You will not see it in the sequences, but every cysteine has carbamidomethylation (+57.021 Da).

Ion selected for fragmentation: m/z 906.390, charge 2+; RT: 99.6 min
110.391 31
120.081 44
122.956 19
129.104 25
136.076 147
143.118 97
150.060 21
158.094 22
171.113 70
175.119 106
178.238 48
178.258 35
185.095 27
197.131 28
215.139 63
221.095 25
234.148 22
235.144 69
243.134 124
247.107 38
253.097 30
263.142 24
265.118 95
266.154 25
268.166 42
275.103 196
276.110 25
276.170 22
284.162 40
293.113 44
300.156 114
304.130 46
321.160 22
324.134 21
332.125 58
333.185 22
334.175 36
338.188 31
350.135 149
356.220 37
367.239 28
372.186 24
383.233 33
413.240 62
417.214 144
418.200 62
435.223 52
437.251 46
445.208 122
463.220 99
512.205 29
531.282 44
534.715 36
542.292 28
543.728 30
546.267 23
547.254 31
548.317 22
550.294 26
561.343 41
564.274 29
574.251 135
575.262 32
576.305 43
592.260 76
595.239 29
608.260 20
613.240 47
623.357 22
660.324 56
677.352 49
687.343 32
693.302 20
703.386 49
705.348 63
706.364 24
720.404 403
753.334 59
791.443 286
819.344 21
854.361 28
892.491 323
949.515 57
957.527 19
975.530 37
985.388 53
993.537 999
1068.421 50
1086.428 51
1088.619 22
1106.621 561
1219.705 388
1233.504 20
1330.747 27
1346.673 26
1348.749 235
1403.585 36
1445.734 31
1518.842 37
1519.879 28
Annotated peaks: 150.060 -> y1 +M, 253.097 -> b2 +DH, 324.134 -> b3 +A, 512.205 -> b5 +GM, 613.240 -> b6 +T, 854.361 -> b9 +PSG, 985.388 -> b10 +M, 1086.428 -> b11 +T, 543.728 -> b11²⁺, 1233.504 -> b12 +F, 595.239 -> b6-H2O, 1068.421 -> b11-H2O, 534.715 -> b11-H2O²⁺, 608.260 -> b12-H2O²⁺, 1403.585 -> b14-H2O, 120.081 -> imm(F)
Sequence: DHAGMTPSGMTFSTLAGM [70%]; or another sequence or form [30%]
Precursor neutral mass: 1810.765 Da

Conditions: Species: Moorella thermoacetica ATCC 39073. Experimental condition: strain: ATCC 39073. Protease used: trypsin. The measurements used Orbitrap Fusion Lumos as the mass spectrometer and HCD for fragmentation.